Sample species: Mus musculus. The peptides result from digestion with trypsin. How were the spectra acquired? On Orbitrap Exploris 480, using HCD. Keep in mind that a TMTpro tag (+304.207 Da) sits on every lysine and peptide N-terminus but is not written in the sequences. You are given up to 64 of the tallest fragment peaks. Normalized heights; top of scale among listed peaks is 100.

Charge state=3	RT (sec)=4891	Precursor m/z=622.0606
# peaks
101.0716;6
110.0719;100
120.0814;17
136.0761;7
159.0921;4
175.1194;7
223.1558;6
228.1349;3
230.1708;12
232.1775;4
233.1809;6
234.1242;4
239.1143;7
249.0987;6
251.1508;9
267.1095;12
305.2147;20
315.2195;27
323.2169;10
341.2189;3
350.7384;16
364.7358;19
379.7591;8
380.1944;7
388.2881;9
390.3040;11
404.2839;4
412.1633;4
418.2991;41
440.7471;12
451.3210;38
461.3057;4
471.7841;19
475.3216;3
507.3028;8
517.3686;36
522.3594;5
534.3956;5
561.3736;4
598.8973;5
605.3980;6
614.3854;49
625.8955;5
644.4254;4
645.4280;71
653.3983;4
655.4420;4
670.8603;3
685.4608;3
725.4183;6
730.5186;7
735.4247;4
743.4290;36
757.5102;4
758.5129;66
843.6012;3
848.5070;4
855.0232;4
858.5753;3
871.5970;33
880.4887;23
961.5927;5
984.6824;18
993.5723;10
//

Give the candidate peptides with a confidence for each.
* LVQLILHEYK (0.99)

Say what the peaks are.
immonium Q: 101.07
immonium H: 110.07
immonium Y: 136.08
int LH-CO: 223.16
int VQ: 228.13
int HE-CO: 239.11
int HE-H2O: 249.10
int LH: 251.15
int HE: 267.11
intact tag: 305.21
int VQL: 341.22
int LHE: 380.19
a1+: 390.30
b1+: 418.30
y4++: 440.75
y1+: 451.32
b2+: 517.37
b7++: 561.37
y2+: 614.39
b8++: 625.90
b3+: 645.43
y3-H2O+: 725.42
a4+: 730.52
y3+: 743.43
b4+: 758.51
a5+: 843.60
b5+: 871.60
y4+: 880.49
b6+: 984.68
y5+: 993.57

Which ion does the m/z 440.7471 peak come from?
m/z 440.7471: y4++, the last 4 residues (HEYK), charge 2+.

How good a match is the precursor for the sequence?
Theory gives m/z 622.0566; the error is then +6.5 ppm.

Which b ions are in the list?
b1, b2, b3, b4, b5, b6, b7 and b8.

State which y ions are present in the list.
y1, y2, y3, y4 and y5.